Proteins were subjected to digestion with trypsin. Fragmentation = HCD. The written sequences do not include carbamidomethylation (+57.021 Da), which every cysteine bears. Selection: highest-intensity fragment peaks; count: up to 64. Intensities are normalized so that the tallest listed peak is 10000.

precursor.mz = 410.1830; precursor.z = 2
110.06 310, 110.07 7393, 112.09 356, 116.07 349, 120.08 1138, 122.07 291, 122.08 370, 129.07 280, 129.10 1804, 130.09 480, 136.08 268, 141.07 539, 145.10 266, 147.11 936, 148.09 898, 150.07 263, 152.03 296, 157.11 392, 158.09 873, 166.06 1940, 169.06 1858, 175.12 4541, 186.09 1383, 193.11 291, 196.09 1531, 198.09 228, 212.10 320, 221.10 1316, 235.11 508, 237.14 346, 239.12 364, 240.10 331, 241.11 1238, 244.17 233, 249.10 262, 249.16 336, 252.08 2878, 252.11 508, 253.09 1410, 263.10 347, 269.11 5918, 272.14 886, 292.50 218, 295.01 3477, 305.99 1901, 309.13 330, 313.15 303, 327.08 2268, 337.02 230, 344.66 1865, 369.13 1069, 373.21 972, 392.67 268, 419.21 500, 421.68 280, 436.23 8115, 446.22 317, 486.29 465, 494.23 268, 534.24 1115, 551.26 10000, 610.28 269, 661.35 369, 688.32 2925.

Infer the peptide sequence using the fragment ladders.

The precursor at m/z 410.1830, charge 2+, has a neutral mass of 818.351 Da.

The y ions, taken from the C-terminus, build up from water plus a proton (19.018):
y1 175.12: +156.10 = R
y3 436.23: +261.11 = a gap that could be F + N
y4 551.26: +115.03 = D
y5 688.32: +137.06 = H
The whole peptide (MH+) lies 131.04 above the last y ion, matching M

Combined: MHD<261.11>R. These steps give only the mass of each gap.

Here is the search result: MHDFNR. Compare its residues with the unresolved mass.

FN weighs 261.111, for the gap of 261.11.
Its calculated mass is 818.349 Da, and the precursor gives 818.351.

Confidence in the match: 95%
Labelled peaks:
* 175.12 = y1
* 436.23 = y3
* 551.26 = y4
* 688.32 = y5
* 344.66 = y5^2+
* 269.11 = b2
* 157.11 = y1-H2O
* 158.09 = y1-NH3
* 272.14 = y2-NH3
* 419.21 = y3-NH3
* 534.24 = y4-NH3
* 241.11 = a2
* 235.11 = int. DF-CO
* 253.09 = int. HD
* 263.10 = int. DF
* 110.07 = imm H
* 112.09 = imm R-NH3
* 120.08 = imm F